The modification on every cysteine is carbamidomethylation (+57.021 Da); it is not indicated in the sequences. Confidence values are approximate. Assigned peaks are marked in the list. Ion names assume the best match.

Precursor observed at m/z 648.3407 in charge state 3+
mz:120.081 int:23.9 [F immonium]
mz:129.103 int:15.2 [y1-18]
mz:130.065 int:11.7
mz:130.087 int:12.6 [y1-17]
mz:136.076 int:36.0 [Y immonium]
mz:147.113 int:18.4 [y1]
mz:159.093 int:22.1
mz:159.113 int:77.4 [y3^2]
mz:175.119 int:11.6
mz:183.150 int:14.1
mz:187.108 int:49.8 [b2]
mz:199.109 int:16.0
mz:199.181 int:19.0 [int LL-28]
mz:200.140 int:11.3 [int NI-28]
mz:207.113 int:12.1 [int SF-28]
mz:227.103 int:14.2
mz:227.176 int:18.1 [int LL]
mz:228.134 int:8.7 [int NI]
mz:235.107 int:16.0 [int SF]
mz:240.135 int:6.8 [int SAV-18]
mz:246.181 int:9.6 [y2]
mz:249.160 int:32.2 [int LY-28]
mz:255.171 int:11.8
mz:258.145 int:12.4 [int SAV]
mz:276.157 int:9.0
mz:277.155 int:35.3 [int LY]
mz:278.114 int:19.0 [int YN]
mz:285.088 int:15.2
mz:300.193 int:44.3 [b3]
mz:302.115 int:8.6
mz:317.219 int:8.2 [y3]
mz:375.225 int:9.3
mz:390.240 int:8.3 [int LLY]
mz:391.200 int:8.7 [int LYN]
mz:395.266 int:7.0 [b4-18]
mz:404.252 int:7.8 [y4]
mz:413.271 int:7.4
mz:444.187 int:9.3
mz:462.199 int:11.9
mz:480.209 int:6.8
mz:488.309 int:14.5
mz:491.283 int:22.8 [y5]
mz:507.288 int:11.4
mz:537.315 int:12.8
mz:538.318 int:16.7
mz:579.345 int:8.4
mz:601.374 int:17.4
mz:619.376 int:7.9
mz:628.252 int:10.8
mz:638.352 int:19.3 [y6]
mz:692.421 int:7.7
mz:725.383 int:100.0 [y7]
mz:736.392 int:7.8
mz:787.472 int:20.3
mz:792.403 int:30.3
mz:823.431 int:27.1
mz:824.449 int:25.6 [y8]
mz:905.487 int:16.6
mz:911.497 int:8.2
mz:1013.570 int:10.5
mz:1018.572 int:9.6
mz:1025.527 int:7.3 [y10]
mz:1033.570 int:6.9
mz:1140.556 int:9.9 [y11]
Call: SVLLYNIN(deam)NSVSFSSAVK (85%); or SVLLYN(deam)INNSVSFSSAVK (10%); or SVLLYNINN(deam)SVSFSSAVK (5%)
The fragments leave the site open.
Elemental formula: C87H139N21O29
Theoretical neutral mass: 1942.0048 Da
Mass error: -2.3 ppm
Protein match: Growth/differentiation factor 9 (GDF9, O60383)
Taxon: Homo sapiens
Order not shown by the fragments: S1-V2, L4-I7, N9-S10

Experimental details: The sample originates from Homo sapiens. Proteins were digested with trypsin. Frag. method: HCD.